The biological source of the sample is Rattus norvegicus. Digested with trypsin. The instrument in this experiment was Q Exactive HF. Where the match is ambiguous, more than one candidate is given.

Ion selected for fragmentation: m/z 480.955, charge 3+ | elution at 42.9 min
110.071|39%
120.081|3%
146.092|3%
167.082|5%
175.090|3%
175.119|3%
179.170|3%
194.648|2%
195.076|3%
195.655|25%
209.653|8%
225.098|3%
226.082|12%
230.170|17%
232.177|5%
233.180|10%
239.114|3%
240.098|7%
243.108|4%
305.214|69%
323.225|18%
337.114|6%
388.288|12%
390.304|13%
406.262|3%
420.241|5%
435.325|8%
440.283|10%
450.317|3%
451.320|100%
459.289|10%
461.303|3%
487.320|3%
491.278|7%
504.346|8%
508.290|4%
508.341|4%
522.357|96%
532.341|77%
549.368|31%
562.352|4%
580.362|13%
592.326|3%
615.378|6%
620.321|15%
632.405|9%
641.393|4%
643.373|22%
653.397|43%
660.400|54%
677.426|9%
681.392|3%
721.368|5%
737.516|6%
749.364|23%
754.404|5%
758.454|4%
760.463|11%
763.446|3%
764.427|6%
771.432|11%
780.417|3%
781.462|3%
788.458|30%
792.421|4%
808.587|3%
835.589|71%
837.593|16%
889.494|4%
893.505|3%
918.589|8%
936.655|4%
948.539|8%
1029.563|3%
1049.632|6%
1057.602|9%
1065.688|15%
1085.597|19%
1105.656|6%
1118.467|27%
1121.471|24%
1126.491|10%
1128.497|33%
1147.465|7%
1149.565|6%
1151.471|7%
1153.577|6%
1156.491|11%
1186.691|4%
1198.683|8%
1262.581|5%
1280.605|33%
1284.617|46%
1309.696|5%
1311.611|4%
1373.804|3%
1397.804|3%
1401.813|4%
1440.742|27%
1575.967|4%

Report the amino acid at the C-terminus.
Lysine, K.

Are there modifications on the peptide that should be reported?
Yes, this peptide has a TMTpro tag on the N-terminus and a TMTpro tag on K7.

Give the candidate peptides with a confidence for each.
* (tmtpro)-LNQQMAK(tmtpro), probability 99%

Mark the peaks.
* 451.320 = y1 +K(tmtpro)
* 522.357 = y2 +A
* 653.397 = y3 +M
* 781.462 = y4 +Q
* 532.341 = b2 +(tmtpro)-LN
* 660.400 = b3 +Q
* 788.458 = b4 +Q
* 763.446 = y4-H2O
* 764.427 = y4-NH3
* 643.373 = b3-NH3
* 771.432 = b4-NH3
* 390.304 = a1
* 504.346 = a2
* 632.405 = a3
* 760.463 = a4
* 305.214 = tag ion

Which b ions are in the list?
b2, b3 and b4.

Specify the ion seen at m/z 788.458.
The signal at m/z 788.458 is annotated b4: the first 4 residues (LNQQ), charge 1+.

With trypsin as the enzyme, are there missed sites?
None present.

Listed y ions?
y1, y2, y3 and y4.